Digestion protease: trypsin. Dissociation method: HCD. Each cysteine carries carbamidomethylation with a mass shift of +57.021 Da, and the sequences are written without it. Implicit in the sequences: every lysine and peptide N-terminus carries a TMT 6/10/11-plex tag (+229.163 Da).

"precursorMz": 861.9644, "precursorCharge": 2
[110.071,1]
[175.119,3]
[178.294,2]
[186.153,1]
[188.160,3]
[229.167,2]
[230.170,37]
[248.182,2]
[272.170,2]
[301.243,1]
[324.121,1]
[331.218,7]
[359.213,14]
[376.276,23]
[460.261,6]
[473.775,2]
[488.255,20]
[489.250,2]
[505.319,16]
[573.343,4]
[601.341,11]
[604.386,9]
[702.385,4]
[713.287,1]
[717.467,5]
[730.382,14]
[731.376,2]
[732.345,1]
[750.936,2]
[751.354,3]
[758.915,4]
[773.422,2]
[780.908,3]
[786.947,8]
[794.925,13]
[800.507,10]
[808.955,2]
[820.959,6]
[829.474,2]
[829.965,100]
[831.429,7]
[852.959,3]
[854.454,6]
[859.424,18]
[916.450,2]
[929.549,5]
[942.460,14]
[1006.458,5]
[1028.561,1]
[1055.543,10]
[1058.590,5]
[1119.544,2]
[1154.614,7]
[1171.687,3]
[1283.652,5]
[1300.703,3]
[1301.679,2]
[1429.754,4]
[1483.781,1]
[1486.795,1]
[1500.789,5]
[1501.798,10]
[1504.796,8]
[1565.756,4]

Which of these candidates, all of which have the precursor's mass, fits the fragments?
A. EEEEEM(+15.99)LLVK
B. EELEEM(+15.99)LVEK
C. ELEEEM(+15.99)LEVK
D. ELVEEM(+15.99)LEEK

The answer is EELEEM(+15.99)LVEK, option B.

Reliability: confident, 99%
Peak annotations: 376.276: y1; 505.319: y2; 604.386: y3; 717.467: y4; 359.213: b1; 488.255: b2; 601.341: b3; 730.382: b4; 859.424: b5; 1006.458: b6; 1119.544: b7; 800.507: y5-CH4SO; 929.549: y6-CH4SO; 1058.590: y7-CH4SO; 942.460: b6-CH4SO; 1055.543: b7-CH4SO; 1154.614: b8-CH4SO; 1283.652: b9-CH4SO; 331.218: a1; 460.261: a2; 573.343: a3; 702.385: a4; 831.429: a5; 829.965: prec-CH4SO 2+; 852.959: prec-H2O 2+; 230.170: intact tag